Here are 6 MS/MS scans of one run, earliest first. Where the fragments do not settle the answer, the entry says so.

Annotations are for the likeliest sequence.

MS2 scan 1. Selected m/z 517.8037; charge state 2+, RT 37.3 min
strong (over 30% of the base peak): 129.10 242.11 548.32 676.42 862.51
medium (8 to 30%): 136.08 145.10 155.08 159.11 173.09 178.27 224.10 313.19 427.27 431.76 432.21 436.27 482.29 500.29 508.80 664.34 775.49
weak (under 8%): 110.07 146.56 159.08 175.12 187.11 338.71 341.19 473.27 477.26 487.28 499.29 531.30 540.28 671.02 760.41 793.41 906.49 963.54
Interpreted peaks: imm Y at 136.08; a2 at 145.10; b2-H2O at 155.08; int SV-CO at 159.11; b2 at 173.09; int SV at 187.11; b3-H2O at 242.11; y5^2+ at 338.71; b4-H2O at 341.19; b8^2+ at 427.27; y7^2+ at 431.76; y8^2+ at 482.29; p-H2O^2+ at 508.80; y4-NH3 at 531.30; y4 at 548.32; y5 at 676.42; y6 at 775.49; y7 at 862.51
Possible sequences:
* ATSVKPLRY - 0.98
Modifications: none
Order taken from the database: P6-R8

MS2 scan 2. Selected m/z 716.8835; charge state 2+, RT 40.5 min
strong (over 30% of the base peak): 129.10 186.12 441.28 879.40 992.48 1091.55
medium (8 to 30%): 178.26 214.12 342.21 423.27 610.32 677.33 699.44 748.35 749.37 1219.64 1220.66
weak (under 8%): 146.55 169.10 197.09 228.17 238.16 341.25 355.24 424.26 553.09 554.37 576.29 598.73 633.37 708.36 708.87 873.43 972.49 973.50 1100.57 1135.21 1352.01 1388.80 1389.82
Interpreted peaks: a2 at 186.12; b2-NH3 at 197.09; b2 at 214.12; int VK at 228.17; int KVI at 341.25; b3 at 342.21; b4-H2O at 423.27; b4-NH3 at 424.26; b4 at 441.28; b5 at 554.37; y11^2+ at 610.32; y6 at 677.33; y7 at 748.35; y8 at 879.40; y9 at 992.48; y10 at 1091.55; y11 at 1219.64
Possible sequences:
* NVKVIMATNRADT - 0.98
Modifications: none
Order taken from the database: N1-V2, T8-T13

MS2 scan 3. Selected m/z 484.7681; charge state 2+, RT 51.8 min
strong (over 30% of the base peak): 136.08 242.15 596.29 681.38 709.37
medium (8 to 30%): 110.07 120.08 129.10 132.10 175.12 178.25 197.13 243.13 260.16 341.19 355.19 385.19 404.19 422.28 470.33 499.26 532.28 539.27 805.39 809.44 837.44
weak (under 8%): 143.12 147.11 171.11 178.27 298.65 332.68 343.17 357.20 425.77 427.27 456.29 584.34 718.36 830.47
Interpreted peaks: y1 at 132.10; int GL-CO at 143.12; int GL at 171.11; y2-H2O at 242.15; y2-NH3 at 243.13; y2 at 260.16; b6^2+ at 298.65; b7^2+ at 355.19; a3 at 357.20; b3 at 385.19; b5 at 539.27; y6 at 584.34; b6 at 596.29; a7 at 681.38; b7 at 709.37; a8 at 809.44; b8 at 837.44
Possible sequences:
* NRNPGGLQI - 0.90
Modifications: none
Order taken from the database: N1-N3, P4-G5

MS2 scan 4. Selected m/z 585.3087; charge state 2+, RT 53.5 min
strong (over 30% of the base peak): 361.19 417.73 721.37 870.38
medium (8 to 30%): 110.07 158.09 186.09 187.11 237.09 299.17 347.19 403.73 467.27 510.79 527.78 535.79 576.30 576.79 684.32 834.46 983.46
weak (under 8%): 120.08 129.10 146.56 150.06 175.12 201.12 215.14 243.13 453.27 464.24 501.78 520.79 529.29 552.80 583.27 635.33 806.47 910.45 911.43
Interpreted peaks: imm H at 110.07; y1 at 150.06; int VS at 187.11; y2 at 237.09; b6^2+ at 361.19; b7^2+ at 417.73; b8^2+ at 467.27; b9-H2O^2+ at 501.78; b9^2+ at 510.79; p-H2O^2+ at 576.30; p-NH3^2+ at 576.79; b6 at 721.37; a7 at 806.47; b7 at 834.46
Possible sequences:
* NRLAEHIVSM - 0.80

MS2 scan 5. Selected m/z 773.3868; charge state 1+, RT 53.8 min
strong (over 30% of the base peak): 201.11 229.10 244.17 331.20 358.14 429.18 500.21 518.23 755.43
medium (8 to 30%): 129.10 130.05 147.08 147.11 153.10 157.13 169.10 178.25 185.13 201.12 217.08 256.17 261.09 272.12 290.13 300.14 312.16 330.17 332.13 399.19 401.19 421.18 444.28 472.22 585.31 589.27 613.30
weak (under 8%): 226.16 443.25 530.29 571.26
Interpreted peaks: a2 at 157.13; b2 at 185.13; b3 at 256.17; y3-H2O at 272.12; y3 at 290.13; int APM at 300.14; int MEA at 332.13; int PME at 358.14; y4 at 421.18; int APME at 429.18; y5-H2O at 500.21; y5 at 518.23; y6-H2O at 571.26; y6 at 589.27; b6 at 613.30
Possible sequences:
* ALAPMEAA - 0.95
Modifications: none
Order taken from the database: A1-L2

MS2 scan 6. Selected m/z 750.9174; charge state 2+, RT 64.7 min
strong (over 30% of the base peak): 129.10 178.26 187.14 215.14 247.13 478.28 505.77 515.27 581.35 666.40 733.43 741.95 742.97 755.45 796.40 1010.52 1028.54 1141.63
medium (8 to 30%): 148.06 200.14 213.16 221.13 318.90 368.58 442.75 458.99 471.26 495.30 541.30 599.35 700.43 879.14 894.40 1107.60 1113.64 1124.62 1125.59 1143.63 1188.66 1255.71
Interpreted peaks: y1 at 148.06; a2 at 187.14; int AK at 200.14; int IV at 213.16; b2 at 215.14; y2 at 247.13; b9^2+ at 442.75; b10^2+ at 471.26; b11-H2O^2+ at 505.77; b6-H2O at 581.35; b6 at 599.35; b8 at 755.45; b11-H2O at 1010.52; b11 at 1028.54; a12 at 1113.64; b12-NH3 at 1124.62; b12 at 1141.63
Possible sequences:
* TIAKNAGVEGSLIVE - 0.99
Modifications: none
Order taken from the database: T1-I2, A3-A6, G7-V8

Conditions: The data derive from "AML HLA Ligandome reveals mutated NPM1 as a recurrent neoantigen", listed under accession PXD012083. Material from Homo sapiens was analysed. Cell lysis, HLA class I capture with W6/32 or HLA-DR capture with L243 on Protein A Sepharose, acetic acid elution, MWCO filtration, C18 StageTip desalting; nanoLC-MS/MS on in-house C18 columns, Orbitrap Elite (patients) or Fusion Lumos (cell lines). Experimental condition: clinical group: acute myeloid leukemia; extract: HLA-bound peptides (immunoprecipitation). Protease digestion: not performed. Fragmentation by HCD.